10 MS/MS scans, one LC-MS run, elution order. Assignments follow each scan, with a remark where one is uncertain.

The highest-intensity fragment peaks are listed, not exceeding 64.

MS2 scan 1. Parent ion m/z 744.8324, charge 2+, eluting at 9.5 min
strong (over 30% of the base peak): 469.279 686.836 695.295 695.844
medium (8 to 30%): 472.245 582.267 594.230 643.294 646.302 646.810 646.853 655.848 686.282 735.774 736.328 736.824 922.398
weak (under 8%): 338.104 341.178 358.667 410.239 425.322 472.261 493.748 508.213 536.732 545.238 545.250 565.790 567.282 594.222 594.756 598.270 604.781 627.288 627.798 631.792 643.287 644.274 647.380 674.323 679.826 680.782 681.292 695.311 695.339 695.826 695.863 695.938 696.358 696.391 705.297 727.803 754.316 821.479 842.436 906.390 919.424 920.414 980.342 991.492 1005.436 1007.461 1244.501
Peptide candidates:
* KEKT(+79.97)PATT(+79.97)PEAR | 85%
* KEKT(+79.97)PAT(+79.97)TPEAR | 15%
Modifications: phosphorylation on T4 and phosphorylation on T8
Precursor error: +5.4 ppm
Bonds covered: 4 of 11
From protein: THO complex subunit 2 (THOC2, Q8NI27)
Position in protein: 1282-1293
Assignments, taking the likeliest candidate: 469.279 (b4-H3PO4), 472.245 (y4), 567.282 (y10-H3PO4²⁺), 631.792 (y11-H3PO4²⁺), 646.302 (b5-H2O), 680.782 (y11²⁺), 695.844 (p-H3PO4²⁺), 736.328 (p-NH3²⁺), 754.316 (y6), 919.424 (b8-H3PO4), 922.398 (y8), 1005.436 (y9-H3PO4)

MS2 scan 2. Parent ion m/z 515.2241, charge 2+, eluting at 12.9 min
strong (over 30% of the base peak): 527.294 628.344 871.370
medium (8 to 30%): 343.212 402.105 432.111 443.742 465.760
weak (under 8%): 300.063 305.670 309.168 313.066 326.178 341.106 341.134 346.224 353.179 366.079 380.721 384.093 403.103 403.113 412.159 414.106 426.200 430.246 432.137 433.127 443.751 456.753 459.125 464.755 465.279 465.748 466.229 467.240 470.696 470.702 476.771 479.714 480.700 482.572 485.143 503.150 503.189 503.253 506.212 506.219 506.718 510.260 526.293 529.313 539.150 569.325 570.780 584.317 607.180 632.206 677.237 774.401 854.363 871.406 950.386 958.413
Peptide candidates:
* ASY(+79.97)TPSPAR | 99%
Modifications: phosphorylation on Y3
Precursor error: +0.8 ppm
Bonds covered: 6 of 8
From protein: Splicing factor ESS-2 homolog (ESS2, Q96DF8)
Position in protein: 416-424
Assignments: 305.670 (y6-H2O²⁺), 326.178 (y3-NH3), 343.212 (y3), 384.093 (b3-H2O), 402.105 (b3), 430.246 (y4), 466.229 (p-H3PO4²⁺), 470.702 (y8-H2O²⁺), 479.714 (y8²⁺), 485.143 (b4-H2O), 503.150 (b4), 506.219 (p-H2O²⁺), 506.718 (p-NH3²⁺), 510.260 (y5-NH3), 527.294 (y5), 628.344 (y6), 871.370 (y7), 958.413 (y8)

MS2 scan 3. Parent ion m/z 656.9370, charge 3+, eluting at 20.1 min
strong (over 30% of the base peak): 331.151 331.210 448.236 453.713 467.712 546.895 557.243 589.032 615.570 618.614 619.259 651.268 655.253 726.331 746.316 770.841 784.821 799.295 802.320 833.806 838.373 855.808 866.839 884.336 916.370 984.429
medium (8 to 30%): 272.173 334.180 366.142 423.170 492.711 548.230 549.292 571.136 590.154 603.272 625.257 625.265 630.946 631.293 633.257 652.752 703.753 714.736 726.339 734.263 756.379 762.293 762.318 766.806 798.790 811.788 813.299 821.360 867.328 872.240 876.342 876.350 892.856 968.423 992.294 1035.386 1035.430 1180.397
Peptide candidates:
* HVEAHSLC(+57.02)C(+57.02)EY(+79.97)EAVGK | 99%
Modifications: carbamidomethylation on C8, carbamidomethylation on C9 and phosphorylation on Y11
Precursor error: -0.8 ppm
Bonds covered: 8 of 15
From protein: Histone H4 transcription factor (HINFP, Q9BQA5)
Position in protein: 149-164
Assignments: 331.151 (b6²⁺), 467.712 (b8²⁺), 651.268 (p-NH3³⁺), 746.316 (y6), 756.379 (b7-H2O), 766.806 (y12²⁺), 802.320 (y13²⁺), 833.806 (b13²⁺), 866.839 (y14²⁺), 916.370 (y15²⁺), 1035.386 (y8)

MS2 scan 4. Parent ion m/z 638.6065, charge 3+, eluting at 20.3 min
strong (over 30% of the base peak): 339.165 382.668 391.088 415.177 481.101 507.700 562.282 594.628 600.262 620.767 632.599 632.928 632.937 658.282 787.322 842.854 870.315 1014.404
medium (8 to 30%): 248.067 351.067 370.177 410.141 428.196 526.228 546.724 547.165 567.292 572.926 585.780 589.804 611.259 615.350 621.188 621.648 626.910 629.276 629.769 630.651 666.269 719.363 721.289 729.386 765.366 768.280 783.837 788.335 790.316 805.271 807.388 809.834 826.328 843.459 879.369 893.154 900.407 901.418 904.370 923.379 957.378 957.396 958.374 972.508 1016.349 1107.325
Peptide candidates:
* DQREEELGEY(+79.97)YM(+15.99)KK | 55%
* DQREEELGEYY(+79.97)M(+15.99)KK | 30%
From protein: Transcription elongation factor SPT5 (SUPT5H, O00267)
Position in protein: 131-144
Assignments, taking the likeliest candidate: 507.700 (y7²⁺), 600.262 (y13³⁺), 632.599 (p-H2O³⁺), 632.928 (p-NH3³⁺), 632.937 (p-H2O³⁺ iso1), 658.282 (b5), 787.322 (b6), 900.407 (b7), 901.418 (b7 iso1), 957.378 (y6), 1014.404 (y7)

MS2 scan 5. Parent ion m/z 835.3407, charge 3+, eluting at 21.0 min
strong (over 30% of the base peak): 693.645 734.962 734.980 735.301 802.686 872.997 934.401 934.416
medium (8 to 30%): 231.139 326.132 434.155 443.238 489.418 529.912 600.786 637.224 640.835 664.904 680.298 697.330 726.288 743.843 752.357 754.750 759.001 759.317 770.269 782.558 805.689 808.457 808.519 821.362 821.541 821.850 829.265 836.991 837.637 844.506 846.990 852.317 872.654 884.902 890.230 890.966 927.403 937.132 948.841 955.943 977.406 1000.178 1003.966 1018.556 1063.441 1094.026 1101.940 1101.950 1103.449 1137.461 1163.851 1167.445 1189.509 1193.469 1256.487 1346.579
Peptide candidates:
* TEAPGT(+79.97)PEGPEPERPS(+79.97)PGDGNPR | 90%
Modifications: phosphorylation on T6 and phosphorylation on S16
Precursor error: -2.0 ppm
Bonds covered: 5 of 22
From protein: Solute carrier family 12 member 7 (SLC12A7, Q9Y666)
Position in protein: 25-47
Assignments: 443.238 (y4), 637.224 (b6), 802.686 (p-H3PO4³⁺), 821.362 (y15²⁺), 934.401 (y17²⁺), 1101.950 (y20²⁺), 1137.461 (y21²⁺), 1193.469 (y22-NH3²⁺)

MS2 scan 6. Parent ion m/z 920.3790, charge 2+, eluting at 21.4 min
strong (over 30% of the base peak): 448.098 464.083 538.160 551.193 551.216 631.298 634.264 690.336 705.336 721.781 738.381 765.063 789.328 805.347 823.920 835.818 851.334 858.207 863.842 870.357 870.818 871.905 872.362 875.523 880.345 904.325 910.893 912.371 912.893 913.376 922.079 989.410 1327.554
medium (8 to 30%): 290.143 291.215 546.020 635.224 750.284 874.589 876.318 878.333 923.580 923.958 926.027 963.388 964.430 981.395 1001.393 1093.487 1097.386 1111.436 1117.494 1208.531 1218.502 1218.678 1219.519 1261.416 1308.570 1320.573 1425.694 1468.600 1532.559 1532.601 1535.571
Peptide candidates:
* LGHY(+79.97)ATQLQNTY(+79.97)DR | 90%
Modifications: phosphorylation on Y4 and phosphorylation on Y12
Precursor error: +2.4 ppm
Bonds covered: 7 of 13
From protein: Signal transducer and activator of transcription 5B (STAT5B, P51692)
Position in protein: 87-100
Assignments: 290.143 (y2), 551.193 (b4), 851.334 (b7), 863.842 (y13²⁺), 876.318 (y6), 964.430 (b8), 989.410 (y7), 1218.502 (y9), 1532.601 (y11)

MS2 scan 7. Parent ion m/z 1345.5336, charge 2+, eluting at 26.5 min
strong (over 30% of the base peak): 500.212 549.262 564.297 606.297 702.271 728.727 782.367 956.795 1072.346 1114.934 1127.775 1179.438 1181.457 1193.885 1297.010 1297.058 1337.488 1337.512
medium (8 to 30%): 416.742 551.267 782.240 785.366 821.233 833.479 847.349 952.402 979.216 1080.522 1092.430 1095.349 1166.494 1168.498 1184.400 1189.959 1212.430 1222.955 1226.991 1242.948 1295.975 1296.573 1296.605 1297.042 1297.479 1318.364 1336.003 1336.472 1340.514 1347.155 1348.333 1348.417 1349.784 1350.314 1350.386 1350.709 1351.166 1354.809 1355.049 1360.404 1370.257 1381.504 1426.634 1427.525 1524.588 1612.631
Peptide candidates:
* GGAGGEASDPESAAS(+79.97)SLSGASEEGSASER | 25%
* GGAGGEASDPESAASS(+79.97)LSGASEEGSASER | 20%
* GGAGGEASDPES(+79.97)AASSLSGASEEGSASER | 10%
Assignments, taking the likeliest candidate: 500.212 (b7), 549.262 (y5), 702.271 (b9), 847.349 (y8-NH3), 1166.494 (y12), 1524.588 (b17)

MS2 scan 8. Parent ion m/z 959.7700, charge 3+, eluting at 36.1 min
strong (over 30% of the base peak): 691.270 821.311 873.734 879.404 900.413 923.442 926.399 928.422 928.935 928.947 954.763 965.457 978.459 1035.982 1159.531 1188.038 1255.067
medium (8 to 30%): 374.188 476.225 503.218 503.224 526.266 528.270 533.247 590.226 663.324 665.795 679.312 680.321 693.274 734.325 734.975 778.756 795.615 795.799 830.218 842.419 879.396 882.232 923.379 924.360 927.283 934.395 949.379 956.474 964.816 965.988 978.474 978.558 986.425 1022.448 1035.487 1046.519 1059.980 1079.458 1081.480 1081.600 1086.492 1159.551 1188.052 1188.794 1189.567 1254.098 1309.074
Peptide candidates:
* LEEMGFTDVGPENKPVSVQETY(+79.97)EAK | 90%
Modifications: phosphorylation on Y22
Precursor error: +1.9 ppm
Bonds covered: 10 of 24
From protein: Septin-10 (SEPTIN10, Q9P0V9)
Position in protein: 327-351
Assignments: 503.218 (b4), 590.226 (y4), 665.795 (y11²⁺), 691.270 (y5), 923.379 (b8), 928.422 (y16²⁺), 956.474 (b18-H2O²⁺), 965.457 (b18²⁺), 1022.448 (b9), 1035.487 (y18²⁺), 1079.458 (b10), 1159.531 (y20²⁺), 1188.038 (y21²⁺), 1309.074 (y23-H2O²⁺)

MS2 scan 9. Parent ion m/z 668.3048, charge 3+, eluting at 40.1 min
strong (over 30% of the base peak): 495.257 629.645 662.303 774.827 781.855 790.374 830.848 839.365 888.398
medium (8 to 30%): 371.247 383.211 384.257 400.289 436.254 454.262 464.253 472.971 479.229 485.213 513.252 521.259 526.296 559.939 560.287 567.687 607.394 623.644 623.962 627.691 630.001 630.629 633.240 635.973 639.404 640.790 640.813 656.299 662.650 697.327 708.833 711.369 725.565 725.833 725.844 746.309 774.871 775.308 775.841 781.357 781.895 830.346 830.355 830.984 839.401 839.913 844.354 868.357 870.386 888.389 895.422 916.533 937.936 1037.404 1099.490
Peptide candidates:
* QVVQGLLS(+79.97)ETY(+79.97)LEAHR | 95%
Modifications: phosphorylation on S8 and phosphorylation on Y11
Precursor error: -1.8 ppm
Bonds covered: 8 of 15
From protein: DNA replication licensing factor MCM7 (MCM7, P33993)
Position in protein: 287-302
Assignments: 383.211 (y3), 485.213 (y7²⁺), 495.257 (b5-NH3), 633.240 (y9²⁺), 640.790 (y10-H3PO4²⁺), 662.303 (p-H2O³⁺), 697.327 (y11-H3PO4²⁺), 725.844 (y12-H3PO4²⁺), 746.309 (y11²⁺), 774.827 (y12²⁺), 830.346 (y13-NH3²⁺), 839.401 (y14-H3PO4²⁺), 868.357 (y6), 888.389 (y14²⁺), 937.936 (y15²⁺)

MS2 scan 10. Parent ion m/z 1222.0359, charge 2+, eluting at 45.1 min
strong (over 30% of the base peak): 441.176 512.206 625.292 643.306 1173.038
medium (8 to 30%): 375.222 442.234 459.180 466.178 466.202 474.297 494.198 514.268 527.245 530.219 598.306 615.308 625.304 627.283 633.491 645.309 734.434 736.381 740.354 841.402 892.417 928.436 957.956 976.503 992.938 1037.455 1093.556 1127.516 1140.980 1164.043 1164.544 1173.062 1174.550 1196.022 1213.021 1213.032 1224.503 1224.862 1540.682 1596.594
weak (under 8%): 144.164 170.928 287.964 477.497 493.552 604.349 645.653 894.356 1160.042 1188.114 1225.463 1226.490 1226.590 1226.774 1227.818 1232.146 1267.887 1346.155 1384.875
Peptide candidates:
* EQNSALPTSS(+79.97)QDEELMEVVEK | 45%
* EQNSALPTS(+79.97)SQDEELMEVVEK | 35%
* EQNSALPT(+79.97)SSQDEELMEVVEK | 15%
From protein: Serine/arginine repetitive matrix protein 2 (SRRM2, Q9UQ35)
Position in protein: 1224-1244
Assignments, taking the likeliest candidate: 375.222 (y3), 441.176 (b4-H2O), 459.180 (b4), 474.297 (y4), 512.206 (b5-H2O), 530.219 (b5), 615.308 (a6), 625.292 (b6-H2O), 643.306 (b6), 740.354 (b7), 841.402 (b8), 928.436 (b9), 976.503 (y8), 992.938 (y17²⁺), 1173.038 (p-H3PO4²⁺), 1213.032 (p-H2O²⁺), 1596.594 (b14)

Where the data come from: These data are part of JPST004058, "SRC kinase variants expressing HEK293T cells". Organism of origin: Homo sapiens. Sample conditions: strain: HEK293T; material: cell lysate; extract: TiO2 phosphopeptide enrichment. The enzyme used for digestion was trypsin.